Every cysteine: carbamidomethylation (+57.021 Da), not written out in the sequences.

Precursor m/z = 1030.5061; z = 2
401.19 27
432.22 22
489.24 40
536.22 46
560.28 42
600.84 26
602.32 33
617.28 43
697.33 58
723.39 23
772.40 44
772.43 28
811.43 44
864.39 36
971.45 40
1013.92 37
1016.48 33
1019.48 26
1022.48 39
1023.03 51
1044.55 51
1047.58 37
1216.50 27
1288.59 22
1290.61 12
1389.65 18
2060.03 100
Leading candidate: AAAQFALVNGTPGGTSSYGYK
Chance of being right: 90%
Mods: none | Calculated monoisotopic mass: 2059.0011 Da | Matched intensity: 26% | Backbone bonds with an ion: 5 of 20 | Organism: Flavobacterium johnsoniae | Cleavage: one end was not made by the enzyme
Labelled peaks: 489.24 [b5] | 560.28 [b6] | 617.28 [y5] | 772.43 [b8] | 1016.48 [y10] | 1044.55 [b11] | 1288.59 [y13]

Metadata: organism=Flavobacterium johnsoniae. Recorded for this sample: medium: CYE medium. Proteins were cut into peptides with trypsin. Instrument = timsTOF Pro.